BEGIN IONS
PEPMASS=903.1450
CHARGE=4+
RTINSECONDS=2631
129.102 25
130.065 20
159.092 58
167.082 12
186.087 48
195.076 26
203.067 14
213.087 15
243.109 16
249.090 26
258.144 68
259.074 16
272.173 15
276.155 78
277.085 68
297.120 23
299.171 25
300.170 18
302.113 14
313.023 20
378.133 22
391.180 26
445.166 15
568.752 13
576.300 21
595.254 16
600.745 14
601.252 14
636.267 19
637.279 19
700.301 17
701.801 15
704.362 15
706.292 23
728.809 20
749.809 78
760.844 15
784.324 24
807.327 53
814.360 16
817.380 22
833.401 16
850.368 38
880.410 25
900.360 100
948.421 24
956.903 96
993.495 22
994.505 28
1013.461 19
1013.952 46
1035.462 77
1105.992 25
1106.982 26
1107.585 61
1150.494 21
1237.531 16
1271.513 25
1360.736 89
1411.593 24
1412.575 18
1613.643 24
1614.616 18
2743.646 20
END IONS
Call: M(+15.99)ETWLHEQEAQGQLLWDSSSSDSDEQGKDEK
How sure: 0.99
PTMs: oxidation on M1 | Molecular formula: C150H225N41O61S | Measured neutral mass: 3608.551 Da | Residues the ladder does not order: M1-E2, W4-H6, E7-E9, G27-K28, E30-K31
Peak assignments: {"276.155": "y2+ +EK", "391.180": "y3+ +D", "576.300": "y5+ +GK", "704.362": "y6+ +Q", "833.401": "y7+ +E", "948.421": "y8+ +D", "1035.462": "y9+ +S", "1150.494": "y10+ +D", "1237.531": "y11+ +S", "1411.593": "y13+ +SS", "706.292": "y13++", "749.809": "y14++ +S", "1613.643": "y15+ +D", "807.327": "y15++", "900.360": "y16++ +W", "956.903": "y17++ +L", "1013.461": "y18++ +L", "1105.992": "y20++ +GQ", "277.085": "b2+ +M(+15.99)E", "378.133": "b3+ +T", "814.360": "b6+ +WLH", "600.745": "b9++ +EQE", "1271.513": "b10+ +A", "636.267": "b10++", "700.301": "b11++ +Q", "728.809": "b12++ +G", "129.102": "y1-H2O+", "258.144": "y2-H2O+", "213.087": "b2-CH4SO+", "259.074": "b2-H2O+", "784.324": "b13-NH3++", "249.090": "a2+", "186.087": "int. QG", "203.067": "int. DS", "299.171": "int. GQL", "300.170": "int. WL", "302.113": "int. WD", "159.092": "W immonium", "601.252": "b9++ isotope"}

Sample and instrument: The analysed material came from Homo sapiens. Proteins were subjected to digestion with trypsin. The fragments were produced by HCD.